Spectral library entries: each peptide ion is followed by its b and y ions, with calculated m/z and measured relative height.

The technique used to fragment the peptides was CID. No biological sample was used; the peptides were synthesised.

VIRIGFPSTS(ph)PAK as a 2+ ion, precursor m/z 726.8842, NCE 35
[315.2027, 0.050] y3+
[369.2609, 0.060] b3+
[384.1704, 0.010] y7++
[435.7634, 0.010] b8++
[482.2010, 0.040] y4+
[486.2873, 0.060] b9++
[539.3664, 0.050] b5+
[569.7864, 0.020] b10++
[583.2487, 0.020] y5+
[620.8079, 0.030] y11++
[670.2808, 0.050] y6+
[677.3500, 1.000] y12++
[686.4348, 0.200] b6+
[767.3335, 0.070] y7+
[870.5196, 0.020] b8+
[914.4019, 0.020] y8+
[971.4234, 0.030] y9+
[1084.5074, 0.020] y10+
[1306.6555, 0.030] b12+

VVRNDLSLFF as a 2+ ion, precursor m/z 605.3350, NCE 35
[313.1547, 0.450] y2+
[355.2452, 0.020] b3+
[426.2387, 0.040] y3+
[449.2613, 0.130] b8++
[513.2708, 0.300] y4+
[522.7955, 1.000] b9++
[584.3151, 0.030] b5+
[697.3992, 0.150] b6+
[784.4312, 0.110] b7+
[897.5153, 0.780] b8+
[1011.5258, 0.030] y8+
[1044.5836, 0.130] b9+

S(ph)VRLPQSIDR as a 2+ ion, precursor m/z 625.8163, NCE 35
[423.1752, 0.060] b3+
[490.2620, 0.010] y4+
[492.7829, 0.270] y8++
[536.2592, 0.100] b4+
[542.3171, 1.000] y9++
[715.3734, 0.150] y6+
[828.4574, 0.100] y7+
[1076.5135, 0.050] b9+

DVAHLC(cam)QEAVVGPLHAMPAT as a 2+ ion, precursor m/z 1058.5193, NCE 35
[419.1959, 0.030] y4+
[423.1987, 0.050] b4+
[497.2629, 0.010] y10++
[536.2827, 0.060] b5+
[562.2637, 0.010] b10++
[582.3157, 0.010] y12++
[611.7979, 0.020] b11++
[627.2919, 0.060] y6+
[640.3086, 0.020] b12++
[688.8350, 0.030] b13++
[696.3134, 0.040] b6+
[710.8663, 0.010] y14++
[740.3760, 0.020] y7+
[745.3770, 0.030] b14++
[790.8816, 0.030] y15++
[813.9065, 0.220] b15++
[824.3719, 0.080] b7+
[837.4287, 0.100] y8+
[847.4236, 0.040] y16++
[849.4250, 0.360] b16++
[894.4502, 0.370] y9+
[914.9453, 1.000] b17++
[915.9531, 0.200] y17++
[951.4717, 0.140] y18++
[953.4146, 0.140] b8+
[963.4717, 0.070] b18++
[993.5186, 0.270] y10+
[998.9902, 0.860] b19++
[1001.0059, 0.590] y19++
[1024.4517, 0.260] b9+
[1092.5870, 0.060] y11+
[1123.5200, 0.330] b10+
[1163.6241, 0.090] y12+
[1222.5885, 0.520] b11+
[1279.6100, 0.130] b12+
[1292.6667, 0.060] y13+
[1376.6627, 0.020] b13+
[1420.7253, 0.030] y14+
[1489.7468, 0.090] b14+
[1580.7560, 0.100] y15+
[1626.8057, 0.020] b15+
[1693.8400, 0.050] y16+
[1697.8428, 0.040] b16+
[1828.8833, 0.050] b17+
[1830.8989, 0.020] y17+

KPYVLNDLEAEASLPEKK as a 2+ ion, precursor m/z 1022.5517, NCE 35
[389.2183, 0.041] b3+
[486.7717, 0.014] y9++
[488.2867, 0.095] b4+
[501.3031, 0.554] y4+
[572.3058, 0.027] b10++
[601.3708, 0.108] b5+
[607.8350, 0.014] y11++
[614.3872, 0.095] y5+
[665.3484, 0.041] y12++
[672.3457, 0.014] b12++
[701.4192, 0.149] y6+
[715.4138, 0.095] b6+
[722.3699, 0.041] y13++
[772.4564, 0.270] y7+
[778.9119, 0.068] y14++
[820.9302, 0.027] b15++
[828.4462, 0.068] y15++
[830.4407, 0.324] b7+
[885.4514, 0.041] b16++
[901.4989, 0.216] y8+
[909.9778, 0.487] y16++
[943.5247, 0.108] b8+
[949.4989, 0.243] b17++
[958.5042, 1.000] y17++
[972.5360, 0.324] y9+
[1072.5674, 0.203] b9+
[1101.5786, 0.203] y10+
[1143.6045, 0.108] b10+
[1214.6627, 0.432] y11+
[1272.6471, 0.230] b11+
[1329.6897, 0.149] y12+
[1343.6842, 0.176] b12+
[1430.7162, 0.108] b13+
[1443.7325, 0.270] y13+
[1543.8003, 0.811] b14+
[1556.8167, 0.230] y14+
[1655.8850, 0.135] y15+
[1769.8956, 0.108] b16+
[1818.9484, 0.054] y16+

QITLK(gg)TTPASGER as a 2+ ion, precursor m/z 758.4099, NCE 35
[242.1499, 0.020] b2+
[304.1616, 0.010] y2+
[343.1976, 0.030] b3+
[361.1830, 0.070] y3+
[448.2150, 0.100] y4+
[456.2816, 0.030] b4+
[499.2875, 0.020] b8++
[519.2521, 0.040] y5+
[530.7727, 0.210] y9++
[578.3220, 0.030] b10++
[587.3148, 0.130] y10++
[606.8328, 0.010] b11++
[616.3049, 1.000] y6+
[637.8386, 0.480] y11++
[671.3541, 0.020] b12++
[694.3806, 0.090] y12++
[698.4196, 0.110] b5+
[717.3526, 0.520] y7+
[799.4672, 0.060] b6+
[818.4003, 0.890] y8+
[900.5149, 0.130] b7+
[997.5677, 0.020] b8+
[1060.5382, 0.280] y9+
[1068.6047, 0.030] b9+
[1155.6368, 0.020] b10+
[1173.6222, 0.070] y10+
[1212.6583, 0.010] b11+
[1274.6699, 0.180] y11+
[1341.7009, 0.030] b12+

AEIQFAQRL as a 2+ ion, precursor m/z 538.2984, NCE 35
[201.0870, 0.110] b2+
[244.1530, 0.020] y4++
[288.2030, 0.160] y2+
[314.1711, 0.080] b3+
[381.7165, 0.030] y6++
[416.2616, 0.230] y3+
[438.2585, 0.350] y7++
[442.2296, 0.080] b4+
[472.7511, 1.000] b8++
[487.2987, 0.270] y4+
[502.7798, 0.030] y8++
[589.2980, 0.120] b5+
[634.3671, 0.320] y5+
[660.3351, 0.080] b6+
[762.4257, 0.250] y6+
[788.3937, 0.080] b7+
[875.5098, 0.100] y7+
[944.4948, 0.080] b8+

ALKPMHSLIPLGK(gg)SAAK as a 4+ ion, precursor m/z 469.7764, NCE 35
[147.1128, 0.050] y1+
[157.1153, 0.070] b3++
[185.1284, 0.070] b2+
[218.1499, 0.080] y2+
[226.7967, 0.020] b6+++
[289.1870, 0.070] y3+
[293.5021, 0.010] b8+++
[295.8433, 0.010] y8+++
[309.6821, 0.140] y5++
[331.1968, 0.010] b9+++
[338.1928, 0.310] y6++
[339.6914, 0.150] b6++
[363.5477, 0.090] b10+++
[371.2326, 0.020] y10+++
[376.2191, 0.380] y4+
[383.2074, 0.080] b7++
[401.2424, 0.020] b11+++
[410.2762, 0.020] b4+
[420.2495, 0.020] b12+++
[439.7495, 0.150] b8++
[443.2613, 0.490] y8++
[445.9296, 0.090] y12+++
[489.6098, 0.030] y13+++
[496.2915, 1.000] b9++
[499.8033, 0.070] y9++
[500.9622, 0.090] b13+++
[521.9607, 0.070] y14+++
[529.9728, 0.090] b14+++
[541.3167, 0.030] b5+
[544.8179, 0.280] b10++
[553.6519, 0.050] b15+++
[556.3453, 0.030] y10++
[564.6590, 0.280] y15+++
[577.3309, 0.110] b16+++
[599.8613, 0.120] y11++
[601.3599, 0.200] b11++
[602.3537, 0.200] y16+++
[618.3569, 0.130] y5+
[629.8707, 0.130] b12++
[668.3908, 0.040] y12++
[675.3784, 0.730] y6+
[678.3755, 0.020] b6+
[750.9396, 0.020] b13++
[782.4374, 0.010] y14++
[788.4625, 0.050] y7+
[878.4917, 0.020] b8+
[885.5153, 0.080] y8+
[991.5757, 0.070] b9+

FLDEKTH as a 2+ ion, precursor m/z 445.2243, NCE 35
[156.0768, 0.040] y1+
[257.1244, 0.040] y2+
[261.1598, 0.220] b2+
[315.1481, 0.070] y5++
[371.6901, 0.140] y6++
[376.1867, 0.080] b3+
[385.2194, 0.060] y3+
[505.2293, 0.020] b4+
[514.2620, 0.130] y4+
[629.2889, 1.000] y5+
[633.3243, 0.020] b5+
[734.3719, 0.060] b6+
[742.3730, 0.070] y6+

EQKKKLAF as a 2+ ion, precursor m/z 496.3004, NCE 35
[166.0863, 0.081] y1+
[237.1234, 0.140] y2+
[239.6548, 0.081] y4++
[257.6528, 0.023] b4++
[258.1085, 0.035] b2+
[350.2074, 0.047] y3+
[367.7498, 0.140] y6++
[386.2034, 0.023] b3+
[413.7609, 0.407] b7++
[431.7791, 0.395] y7++
[478.3024, 1.000] y4+
[606.3973, 0.267] y5+
[642.3933, 0.035] b5+
[734.4923, 0.174] y6+
[755.4774, 0.047] b6+
[826.5145, 0.023] b7+